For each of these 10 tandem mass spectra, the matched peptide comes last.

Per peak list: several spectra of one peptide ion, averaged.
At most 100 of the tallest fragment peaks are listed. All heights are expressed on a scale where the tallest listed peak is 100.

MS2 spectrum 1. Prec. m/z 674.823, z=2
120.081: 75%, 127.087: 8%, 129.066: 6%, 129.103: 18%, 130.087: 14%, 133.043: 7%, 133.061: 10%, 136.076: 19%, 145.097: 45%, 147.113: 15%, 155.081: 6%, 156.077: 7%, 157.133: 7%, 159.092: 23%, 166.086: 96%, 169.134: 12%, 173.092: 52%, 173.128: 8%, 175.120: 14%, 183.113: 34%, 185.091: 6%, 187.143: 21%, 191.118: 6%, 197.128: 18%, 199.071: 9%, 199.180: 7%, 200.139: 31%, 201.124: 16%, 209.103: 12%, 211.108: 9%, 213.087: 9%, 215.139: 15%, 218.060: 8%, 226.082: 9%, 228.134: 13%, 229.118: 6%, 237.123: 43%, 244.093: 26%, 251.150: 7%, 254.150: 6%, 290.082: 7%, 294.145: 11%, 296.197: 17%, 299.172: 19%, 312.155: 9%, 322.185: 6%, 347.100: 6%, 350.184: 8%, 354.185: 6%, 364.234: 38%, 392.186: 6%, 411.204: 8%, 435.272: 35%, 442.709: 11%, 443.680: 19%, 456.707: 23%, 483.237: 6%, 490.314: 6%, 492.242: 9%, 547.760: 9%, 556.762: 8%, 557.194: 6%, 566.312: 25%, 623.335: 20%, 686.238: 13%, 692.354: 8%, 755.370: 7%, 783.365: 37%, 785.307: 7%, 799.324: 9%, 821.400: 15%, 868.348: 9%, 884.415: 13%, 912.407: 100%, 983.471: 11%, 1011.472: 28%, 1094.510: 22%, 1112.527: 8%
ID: LLHAMGC(cam)EVTAF (99%)
Modified residues: carbamidomethylation on C7 | Share of listed intensity explained: 62% | Bonds covered: 9 of 11
Fragment annotation: 912.407 b8, 166.086 y1, 120.081 imm F, 173.092 TA internal, 145.097 TA-28 internal, 237.123 y2, 364.234 b3, 783.365 b7, 435.272 b4, 183.113 VT-18 internal, 1011.472 b9, 566.312 b5, 456.707 b8(2+), 1094.510 b10-18, 623.335 b6, 201.124 VT internal, 884.415 a8, 209.103 HA internal, 983.471 a9, 211.108 EV-18 internal, 547.760 b10-18(2+), 556.762 b10(2+), 1112.527 b10, 218.060 GC(cam) internal, 173.128 VT-28 internal, 251.150 LH internal, 199.180 a2, 133.043 imm C(cam), 290.082 C(cam)E internal, 755.370 a7, 322.185 LHA internal, 229.118 EV internal, 392.186 b7(2+), 155.081 TA-18 internal, 347.100 GC(cam)E internal

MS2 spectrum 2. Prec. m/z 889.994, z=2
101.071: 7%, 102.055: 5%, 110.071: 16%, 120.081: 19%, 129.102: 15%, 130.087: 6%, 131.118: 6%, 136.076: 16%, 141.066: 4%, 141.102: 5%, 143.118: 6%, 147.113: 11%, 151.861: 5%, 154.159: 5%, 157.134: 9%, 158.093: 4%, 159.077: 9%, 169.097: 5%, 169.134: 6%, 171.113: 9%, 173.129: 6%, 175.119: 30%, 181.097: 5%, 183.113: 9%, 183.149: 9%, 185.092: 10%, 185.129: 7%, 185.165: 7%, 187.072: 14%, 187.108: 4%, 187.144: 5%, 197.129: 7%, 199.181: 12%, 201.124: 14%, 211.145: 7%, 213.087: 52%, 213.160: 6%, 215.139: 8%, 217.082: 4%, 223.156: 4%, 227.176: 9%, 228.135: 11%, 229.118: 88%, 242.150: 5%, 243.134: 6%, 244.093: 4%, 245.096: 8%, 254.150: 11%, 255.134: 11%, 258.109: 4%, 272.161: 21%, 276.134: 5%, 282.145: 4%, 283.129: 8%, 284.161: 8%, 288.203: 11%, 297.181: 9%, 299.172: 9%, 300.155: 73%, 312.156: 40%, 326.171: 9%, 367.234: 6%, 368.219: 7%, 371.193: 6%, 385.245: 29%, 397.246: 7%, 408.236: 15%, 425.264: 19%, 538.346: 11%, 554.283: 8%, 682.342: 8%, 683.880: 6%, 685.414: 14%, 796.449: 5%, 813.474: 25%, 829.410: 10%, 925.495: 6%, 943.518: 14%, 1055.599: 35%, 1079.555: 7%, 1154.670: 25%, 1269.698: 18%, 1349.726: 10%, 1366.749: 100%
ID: LN(deam)ALPDVLEQFIHLR (99%)
Modified residues: deamidation on N2 | Share of listed intensity explained: 72% | Bonds covered: 12 of 14
Fragment annotation: 1366.749 y11, 229.118 b2, 300.155 b3, 213.087 PD internal, 312.156 PDV internal, 1055.599 y8, 175.119 y1, 1154.670 y9, 813.474 y6, 272.161 a3, 120.081 imm F, 425.264 y3, 1269.698 y10, 110.071 imm H, 408.236 y3-17, 187.072 N(deam)A internal, 685.414 y5, 201.124 a2, 288.203 y2, 538.346 y4, 185.092 PD-28 internal, 1349.726 y11-17, 183.149 LP-28 internal, 157.134 AL-28 internal, 159.077 N(deam)A-28 internal, 326.171 LPD internal, 554.283 PDVLE internal, 283.129 b3-17, 215.139 LE-28 internal, 682.342 PDVLEQ internal, 185.165 VL-28 internal, 185.129 AL internal, 211.145 LP internal, 101.071 imm Q, 213.160 VL internal, 683.880 y11(2+), 243.134 LE internal, 925.495 y7-17, 371.193 LEQ internal, 796.449 y6-17, 276.134 QF internal, 102.055 imm E, 282.145 b3-18, 258.109 EQ internal, 158.093 y1-17

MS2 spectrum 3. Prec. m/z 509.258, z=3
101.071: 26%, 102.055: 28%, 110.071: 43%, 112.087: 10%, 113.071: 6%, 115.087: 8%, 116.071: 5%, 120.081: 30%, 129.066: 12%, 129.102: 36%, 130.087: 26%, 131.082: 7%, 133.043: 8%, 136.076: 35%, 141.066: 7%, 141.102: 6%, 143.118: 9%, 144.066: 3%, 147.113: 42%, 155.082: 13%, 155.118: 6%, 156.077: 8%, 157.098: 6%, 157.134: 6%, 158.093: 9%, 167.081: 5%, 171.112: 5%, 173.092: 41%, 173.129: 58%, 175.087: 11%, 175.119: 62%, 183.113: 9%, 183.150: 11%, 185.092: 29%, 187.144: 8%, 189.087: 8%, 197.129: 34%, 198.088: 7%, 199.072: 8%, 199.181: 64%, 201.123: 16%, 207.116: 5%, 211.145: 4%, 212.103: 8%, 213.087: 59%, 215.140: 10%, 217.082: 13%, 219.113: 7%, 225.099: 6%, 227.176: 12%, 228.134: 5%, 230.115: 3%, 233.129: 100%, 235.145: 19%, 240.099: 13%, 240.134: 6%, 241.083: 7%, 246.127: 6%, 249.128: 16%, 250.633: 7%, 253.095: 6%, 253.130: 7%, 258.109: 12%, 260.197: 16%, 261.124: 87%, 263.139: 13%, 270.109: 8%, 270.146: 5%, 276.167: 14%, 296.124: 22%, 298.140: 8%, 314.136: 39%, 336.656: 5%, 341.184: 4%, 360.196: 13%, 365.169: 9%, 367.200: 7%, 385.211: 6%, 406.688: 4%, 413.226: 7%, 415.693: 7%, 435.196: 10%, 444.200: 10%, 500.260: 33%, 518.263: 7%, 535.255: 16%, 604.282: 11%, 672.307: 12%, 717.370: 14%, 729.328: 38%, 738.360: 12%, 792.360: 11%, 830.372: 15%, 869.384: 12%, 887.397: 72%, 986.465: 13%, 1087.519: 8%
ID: LLPDTVGTGGDSHTR (99%)
Modified residues: none | Share of listed intensity explained: 33% | Bonds covered: 11 of 14
Fragment annotation: 887.397 y9, 199.181 a2, 175.119 y1, 110.071 imm H, 314.136 PDT internal, 729.328 y7, 500.260 y4, 296.124 PDT-18 internal, 535.255 y11-18(2+), 830.372 y8, 276.167 y2, 986.465 y10, 672.307 y6, 869.384 y9-18, 227.176 b2, 435.196 y9-18(2+), 112.087 imm R-17, 444.200 y9(2+), 158.093 y1-17, 365.169 y7(2+), 1087.519 y11, 415.693 y8(2+), 413.226 y3, 250.633 y4(2+), 207.116 y3(2+), 336.656 y6(2+), 406.688 y8-18(2+)

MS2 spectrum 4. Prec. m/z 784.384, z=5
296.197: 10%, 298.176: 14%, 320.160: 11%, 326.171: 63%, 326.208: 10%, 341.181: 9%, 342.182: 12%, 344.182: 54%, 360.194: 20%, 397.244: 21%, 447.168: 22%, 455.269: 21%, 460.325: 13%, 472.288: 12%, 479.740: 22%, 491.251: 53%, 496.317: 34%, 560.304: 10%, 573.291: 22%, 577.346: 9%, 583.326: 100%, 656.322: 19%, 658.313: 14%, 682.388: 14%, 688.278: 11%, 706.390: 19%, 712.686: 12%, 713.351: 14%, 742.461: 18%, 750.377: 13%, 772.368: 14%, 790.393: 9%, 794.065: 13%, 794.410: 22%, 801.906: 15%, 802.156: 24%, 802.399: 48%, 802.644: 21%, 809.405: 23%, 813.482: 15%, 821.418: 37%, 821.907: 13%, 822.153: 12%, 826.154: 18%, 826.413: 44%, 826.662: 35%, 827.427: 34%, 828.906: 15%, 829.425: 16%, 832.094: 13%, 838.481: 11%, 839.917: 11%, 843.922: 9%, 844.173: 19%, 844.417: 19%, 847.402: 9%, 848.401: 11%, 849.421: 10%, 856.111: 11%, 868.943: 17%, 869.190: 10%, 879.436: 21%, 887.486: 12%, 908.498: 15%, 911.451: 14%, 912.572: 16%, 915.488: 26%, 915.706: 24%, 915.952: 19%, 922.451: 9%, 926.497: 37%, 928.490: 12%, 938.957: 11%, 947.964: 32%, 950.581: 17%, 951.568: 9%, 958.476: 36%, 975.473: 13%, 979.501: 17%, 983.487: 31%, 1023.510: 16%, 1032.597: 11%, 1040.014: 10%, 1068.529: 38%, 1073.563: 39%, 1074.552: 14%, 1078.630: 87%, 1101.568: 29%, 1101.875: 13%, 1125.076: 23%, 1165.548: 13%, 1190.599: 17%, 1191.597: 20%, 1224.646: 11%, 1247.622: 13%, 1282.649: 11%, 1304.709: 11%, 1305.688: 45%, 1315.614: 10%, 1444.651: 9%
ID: MEWVAPHMGTDVALMLGIAHTLVENGWHDEAFLAR (99%)
Modified residues: none | Share of listed intensity explained: 24% | Bonds covered: 18 of 34
Fragment annotation: 1068.529 y19(2+), 821.418 y7, 958.476 y8, 947.964 y16(2+), 983.487 y17(2+), 1125.076 y20(2+), 479.740 y8(2+), 794.410 y21(3+)+i, 447.168 b3, 879.436 y15(2+), 706.390 y6, 1190.599 y21(2+), 979.501 y27(3+), 828.906 y14(2+), 772.368 y13(2+), 658.313 y11(2+), 750.377 y20(3+), 794.065 y21(3+), 712.686 y19(3+), 1282.649 y23(2+), 938.957 y16-18(2+), 320.160 y8(3+), 1315.614 y11, 1040.014 y18(2+), 577.346 y5, 1444.651 y12

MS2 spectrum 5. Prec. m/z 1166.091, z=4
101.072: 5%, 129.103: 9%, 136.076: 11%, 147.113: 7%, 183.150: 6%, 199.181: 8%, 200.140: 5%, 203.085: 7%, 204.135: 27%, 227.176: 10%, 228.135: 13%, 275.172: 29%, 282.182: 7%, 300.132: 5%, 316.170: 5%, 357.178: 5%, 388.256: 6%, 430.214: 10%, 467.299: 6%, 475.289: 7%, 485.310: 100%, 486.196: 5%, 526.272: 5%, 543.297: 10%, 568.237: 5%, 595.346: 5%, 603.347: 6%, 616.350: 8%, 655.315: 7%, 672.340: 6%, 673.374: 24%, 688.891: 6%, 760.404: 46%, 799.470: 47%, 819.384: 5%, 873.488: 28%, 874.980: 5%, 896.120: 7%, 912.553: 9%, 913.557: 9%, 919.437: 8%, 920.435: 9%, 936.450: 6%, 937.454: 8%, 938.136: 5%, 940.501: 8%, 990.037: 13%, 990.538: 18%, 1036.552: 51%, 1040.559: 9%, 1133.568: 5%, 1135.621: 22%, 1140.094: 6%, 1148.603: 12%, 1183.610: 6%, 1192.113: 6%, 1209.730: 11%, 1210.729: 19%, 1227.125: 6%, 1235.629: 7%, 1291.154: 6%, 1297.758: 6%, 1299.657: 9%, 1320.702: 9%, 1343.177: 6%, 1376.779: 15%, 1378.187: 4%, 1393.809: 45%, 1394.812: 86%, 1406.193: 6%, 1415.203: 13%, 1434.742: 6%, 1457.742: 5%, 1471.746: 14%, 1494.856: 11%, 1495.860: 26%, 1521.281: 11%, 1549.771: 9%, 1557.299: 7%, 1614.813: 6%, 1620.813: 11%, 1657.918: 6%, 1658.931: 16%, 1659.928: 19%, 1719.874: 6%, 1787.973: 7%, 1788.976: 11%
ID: LLMTLTHNNKPLPFGAMVTSESSQSSGIVADNGQVYLSGMPLAGK (99%)
Modified residues: none | Share of listed intensity explained: 55% | Bonds covered: 28 of 44
Fragment annotation: 485.310 y5, 1036.552 y10, 760.404 y8, 275.172 y3, 873.488 y9, 204.135 y2, 1135.621 y11, 990.538 b18(2+)+i, 1376.779 b12, 1471.746 b28(2+), 1415.203 b27(2+), 228.135 QV internal, 990.037 b18(2+), 1148.603 b21(2+), 136.076 imm Y, 1620.813 y16, 1521.281 b29(2+), 227.176 b2, 1040.559 b19(2+), 1549.771 y15, 1299.657 b24(2+), 1320.702 y13, 129.103 y1-18, 940.501 b17(2+), 616.350 y6, 199.181 a2, 282.182 PLA internal, 203.085 AM internal, 147.113 y1, 1235.629 b23(2+), 688.891 b12(2+), 1227.125 b23-17(2+), 1291.154 b24-17(2+), 1406.193 b27-18(2+), 1343.177 b25(2+), 1434.742 y14, 1719.874 y17, 1192.113 b22(2+), 388.256 y4, 874.980 b16(2+), 1133.568 b33(3+), 200.140 QV-28 internal, 300.132 NGQ internal, 101.072 imm Q, 1378.187 b26-17(2+)

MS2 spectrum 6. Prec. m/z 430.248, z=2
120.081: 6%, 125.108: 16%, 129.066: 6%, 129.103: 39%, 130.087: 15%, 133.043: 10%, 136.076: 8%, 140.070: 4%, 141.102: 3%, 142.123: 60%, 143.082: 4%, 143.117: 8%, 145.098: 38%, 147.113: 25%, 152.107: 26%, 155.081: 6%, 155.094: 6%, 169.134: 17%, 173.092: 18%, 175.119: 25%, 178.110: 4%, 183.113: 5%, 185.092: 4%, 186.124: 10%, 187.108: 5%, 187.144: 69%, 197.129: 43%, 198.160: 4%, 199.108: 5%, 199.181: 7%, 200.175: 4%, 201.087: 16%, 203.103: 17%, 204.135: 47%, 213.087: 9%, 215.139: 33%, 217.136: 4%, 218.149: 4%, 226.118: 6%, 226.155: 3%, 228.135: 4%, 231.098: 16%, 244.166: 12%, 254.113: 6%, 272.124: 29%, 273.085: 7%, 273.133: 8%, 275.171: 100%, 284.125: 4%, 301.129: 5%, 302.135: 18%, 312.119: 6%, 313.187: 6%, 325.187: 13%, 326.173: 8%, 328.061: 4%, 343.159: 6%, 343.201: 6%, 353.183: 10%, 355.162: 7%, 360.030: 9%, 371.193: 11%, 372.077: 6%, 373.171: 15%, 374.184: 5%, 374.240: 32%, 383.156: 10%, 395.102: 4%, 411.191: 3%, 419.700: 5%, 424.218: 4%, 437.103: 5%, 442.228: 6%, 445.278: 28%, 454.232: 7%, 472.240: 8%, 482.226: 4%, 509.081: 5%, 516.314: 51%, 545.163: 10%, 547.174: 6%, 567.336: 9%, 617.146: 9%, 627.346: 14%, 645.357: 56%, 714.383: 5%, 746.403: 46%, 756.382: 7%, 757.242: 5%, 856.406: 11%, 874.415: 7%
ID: LTEAAVAGK (99%)
Modified residues: none | Share of listed intensity explained: 61% | Bonds covered: 8 of 8
Fragment annotation: 275.171 y3, 187.144 a2, 645.357 y7, 516.314 y6, 204.135 y2, 746.403 y8, 197.129 b2-18, 129.103 y1-18, 215.139 b2, 374.240 y4, 272.124 EAA internal, 445.278 y5, 147.113 y1, 302.135 TEA internal, 173.092 EA-28 internal, 203.103 TE-28 internal, 231.098 TE internal, 201.087 EA internal, 373.171 TEAA internal, 130.087 y1-17, 627.346 y7-18, 371.193 EAAV internal, 186.124 y2-18, 213.087 TE-18 internal, 326.173 b3-18, 254.113 EAA-18 internal, 313.187 AAVA internal, 129.066 AG internal, 187.108 y2-17, 284.125 TEA-18 internal, 143.082 AA internal, 228.135 VAG internal

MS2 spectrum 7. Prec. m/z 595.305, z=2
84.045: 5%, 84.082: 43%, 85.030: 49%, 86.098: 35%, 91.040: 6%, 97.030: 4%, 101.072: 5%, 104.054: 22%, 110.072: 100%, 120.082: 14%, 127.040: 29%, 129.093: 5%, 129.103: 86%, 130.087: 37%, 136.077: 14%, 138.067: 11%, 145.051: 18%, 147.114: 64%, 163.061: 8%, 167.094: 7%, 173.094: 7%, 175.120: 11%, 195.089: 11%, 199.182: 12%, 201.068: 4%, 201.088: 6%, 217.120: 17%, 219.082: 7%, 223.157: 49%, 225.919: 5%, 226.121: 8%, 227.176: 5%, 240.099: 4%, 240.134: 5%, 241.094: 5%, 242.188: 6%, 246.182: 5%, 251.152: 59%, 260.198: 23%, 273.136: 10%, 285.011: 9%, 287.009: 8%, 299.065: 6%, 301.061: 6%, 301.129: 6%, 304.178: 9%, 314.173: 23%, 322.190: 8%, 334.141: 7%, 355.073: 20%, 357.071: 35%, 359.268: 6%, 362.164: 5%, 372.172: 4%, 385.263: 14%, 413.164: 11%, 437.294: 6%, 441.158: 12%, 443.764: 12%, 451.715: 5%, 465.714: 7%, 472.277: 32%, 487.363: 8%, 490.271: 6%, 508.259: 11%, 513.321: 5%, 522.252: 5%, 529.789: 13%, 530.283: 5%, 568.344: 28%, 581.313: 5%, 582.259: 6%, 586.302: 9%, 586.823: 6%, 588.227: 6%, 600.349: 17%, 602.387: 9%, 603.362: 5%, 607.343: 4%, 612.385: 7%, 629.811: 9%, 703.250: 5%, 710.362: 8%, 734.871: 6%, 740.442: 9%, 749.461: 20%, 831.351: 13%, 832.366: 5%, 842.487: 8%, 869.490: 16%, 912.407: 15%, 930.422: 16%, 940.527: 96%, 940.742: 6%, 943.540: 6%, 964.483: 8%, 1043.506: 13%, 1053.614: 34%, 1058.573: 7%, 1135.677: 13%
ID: MDGHFDKVLK (99%)
Modified residues: none | Share of listed intensity explained: 45% | Bonds covered: 9 of 9
Fragment annotation: 110.072 imm H, 129.103 y1-18, 147.114 y1, 84.082 imm K-17, 130.087 y1-17, 86.098 imm L/I, 472.277 y8(2+), 260.198 y2, 104.054 imm M, 749.461 y6, 869.490 y7-17, 930.422 b8, 912.407 b8-18, 120.082 imm F, 1043.506 b9, 831.351 b7, 529.789 y9(2+), 441.158 b4, 443.764 y7(2+), 413.164 a4, 586.302 prec-18(2+), 602.387 y5, 487.363 y4, 219.082 a2, 465.714 b8(2+), 1058.573 y9, 490.271 FDKV internal, 242.188 y2-18, 943.540 y8, 588.227 b5, 359.268 y3, 703.250 b6, 530.283 y9(2+)+i, 522.252 b9(2+), 832.366 b7+i

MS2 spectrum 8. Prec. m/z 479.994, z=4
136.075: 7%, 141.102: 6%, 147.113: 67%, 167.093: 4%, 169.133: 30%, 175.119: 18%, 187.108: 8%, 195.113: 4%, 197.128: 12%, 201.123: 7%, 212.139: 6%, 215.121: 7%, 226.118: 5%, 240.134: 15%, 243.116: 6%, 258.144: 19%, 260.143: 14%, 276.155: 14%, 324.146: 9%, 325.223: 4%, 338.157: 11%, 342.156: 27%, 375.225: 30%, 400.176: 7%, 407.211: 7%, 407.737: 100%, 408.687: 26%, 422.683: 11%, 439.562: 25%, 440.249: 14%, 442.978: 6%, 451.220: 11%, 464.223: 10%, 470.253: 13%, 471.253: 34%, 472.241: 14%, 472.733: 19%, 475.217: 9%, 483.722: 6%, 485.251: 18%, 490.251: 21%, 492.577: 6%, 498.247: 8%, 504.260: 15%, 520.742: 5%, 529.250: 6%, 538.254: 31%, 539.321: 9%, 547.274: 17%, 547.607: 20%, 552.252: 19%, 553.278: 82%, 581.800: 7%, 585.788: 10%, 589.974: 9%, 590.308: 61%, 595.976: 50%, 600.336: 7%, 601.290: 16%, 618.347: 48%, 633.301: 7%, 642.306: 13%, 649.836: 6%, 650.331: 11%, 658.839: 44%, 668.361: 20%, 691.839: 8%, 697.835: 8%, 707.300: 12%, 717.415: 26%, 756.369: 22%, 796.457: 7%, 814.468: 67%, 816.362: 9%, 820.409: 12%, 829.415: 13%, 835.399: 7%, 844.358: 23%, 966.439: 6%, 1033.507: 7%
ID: MKFGHHGGNHPVKDVEK (99%)
Modified residues: none | Share of listed intensity explained: 67% | Bonds covered: 14 of 16
Fragment annotation: 407.737 y7(2+), 553.278 y15(3+), 147.113 y1, 814.468 y7, 590.308 y11(2+), 595.976 y16(3+), 618.347 y5, 658.839 y12(2+), 169.133 PV-28 internal, 375.225 y3, 342.156 FGH internal, 717.415 y6, 439.562 y12(3+), 490.251 y4, 668.361 PVKDVE internal, 552.252 b10(2+), 258.144 y2-18, 485.251 y13(3+), 601.290 b5, 504.260 y14(3+), 440.249 PVKD internal, 260.143 b2, 472.241 y4-18, 276.155 y2, 470.253 KFGH internal, 829.415 y15(2+), 197.128 PV internal, 820.409 y15-18(2+), 539.321 PVKDV internal, 407.211 b3, 581.800 y11-17(2+), 796.457 y7-18, 600.336 y5-18, 966.439 b9, 649.836 y12-18(2+), 243.116 b2-17, 483.722 b9(2+), 325.223 PVK internal

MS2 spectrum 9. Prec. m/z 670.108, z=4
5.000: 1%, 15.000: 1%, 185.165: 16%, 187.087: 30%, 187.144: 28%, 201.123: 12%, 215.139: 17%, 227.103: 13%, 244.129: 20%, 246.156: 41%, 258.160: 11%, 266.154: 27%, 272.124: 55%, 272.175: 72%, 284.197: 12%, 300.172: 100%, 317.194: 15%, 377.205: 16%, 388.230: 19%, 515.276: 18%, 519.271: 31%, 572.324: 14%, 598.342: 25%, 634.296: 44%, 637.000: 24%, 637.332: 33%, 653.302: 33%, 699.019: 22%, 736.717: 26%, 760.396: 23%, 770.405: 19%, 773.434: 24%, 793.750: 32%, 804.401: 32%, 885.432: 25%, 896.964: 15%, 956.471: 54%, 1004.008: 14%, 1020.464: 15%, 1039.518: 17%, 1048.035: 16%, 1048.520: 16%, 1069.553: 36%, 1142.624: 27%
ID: LWVAIADVSYYVRPSTPLDREAR (90%)
Modified residues: none | Share of listed intensity explained: 40% | Bonds covered: 7 of 22
Fragment annotation: 300.172 b2, 272.175 a2, 246.156 y2, 637.332 y16(3+)+i, 266.154 y4(2+), 736.717 y19(3+), 637.000 y16(3+), 760.396 y20(3+), 699.019 y18(3+), 1039.518 y18-17(2+), 1048.035 y18(2+), 1048.520 y18(2+)+i, 896.964 y15-17(2+), 1004.008 y17-17(2+), 284.197 VAI internal

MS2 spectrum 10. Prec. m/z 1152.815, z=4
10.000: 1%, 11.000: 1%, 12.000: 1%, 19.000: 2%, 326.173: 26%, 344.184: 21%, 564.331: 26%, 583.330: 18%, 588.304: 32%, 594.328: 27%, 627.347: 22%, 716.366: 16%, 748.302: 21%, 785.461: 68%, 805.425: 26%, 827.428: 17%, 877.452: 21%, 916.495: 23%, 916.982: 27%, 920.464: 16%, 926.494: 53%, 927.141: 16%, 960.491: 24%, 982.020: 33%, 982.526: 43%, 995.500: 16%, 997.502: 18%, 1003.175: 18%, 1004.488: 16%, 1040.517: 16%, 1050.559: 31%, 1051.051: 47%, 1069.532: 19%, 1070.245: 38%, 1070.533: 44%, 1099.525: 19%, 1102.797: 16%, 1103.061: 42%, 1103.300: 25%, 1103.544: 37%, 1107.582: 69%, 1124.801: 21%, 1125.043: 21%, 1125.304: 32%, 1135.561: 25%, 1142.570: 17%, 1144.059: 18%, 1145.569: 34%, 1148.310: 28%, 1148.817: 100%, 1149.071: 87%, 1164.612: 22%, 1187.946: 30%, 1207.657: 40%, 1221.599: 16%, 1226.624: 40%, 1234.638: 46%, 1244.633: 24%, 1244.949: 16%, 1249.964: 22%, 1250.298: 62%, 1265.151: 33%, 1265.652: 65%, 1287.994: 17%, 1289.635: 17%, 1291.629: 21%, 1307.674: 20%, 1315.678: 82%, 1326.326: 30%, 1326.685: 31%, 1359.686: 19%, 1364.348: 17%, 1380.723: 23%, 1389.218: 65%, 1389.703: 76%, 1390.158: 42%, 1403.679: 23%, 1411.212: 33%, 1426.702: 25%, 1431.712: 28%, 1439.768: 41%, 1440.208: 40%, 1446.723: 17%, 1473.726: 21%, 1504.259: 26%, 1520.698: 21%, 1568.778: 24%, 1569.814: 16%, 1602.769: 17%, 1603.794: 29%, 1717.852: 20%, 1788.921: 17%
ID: LSMWDDIADKNIAEQTFTDSLNHMFDSLLELRQEELIAR (90%)
Modified residues: none | Share of listed intensity explained: 48% | Bonds covered: 20 of 38
Fragment annotation: 1315.678 y22(2+), 1389.703 y23(2+)+i, 1107.582 y18(2+), 785.461 y13(2+), 1265.652 y21(2+)+i, 1389.218 y23(2+), 1250.298 y32(3+)+i, 926.494 y23(3+), 1051.051 y17(2+)+i, 982.526 y16(2+)+i, 1103.061 y37(4+)+i, 1439.768 y24(2+), 1207.657 y20(2+), 1103.544 y37(4+)+3i, 982.020 y16(2+), 1265.151 y21(2+), 1050.559 y17(2+), 1187.946 y30(3+), 1603.794 y27(2+), 1148.310 prec-18(4+), 916.982 y15(2+)+i, 564.331 y9(2+), 805.425 y20(3+), 1103.300 y37(4+)+2i, 1380.723 y23-17(2+), 916.495 y15(2+), 1249.964 y32(3+), 1473.726 b13, 748.302 b6, 877.452 y22(3+), 1069.532 y27(3+), 1364.348 y35(3+), 1289.635 b11, 1602.769 b14, 1040.517 b18(2+), 1102.797 y37(4+)

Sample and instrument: The sample originates from Escherichia coli. Dissociation method: HCD.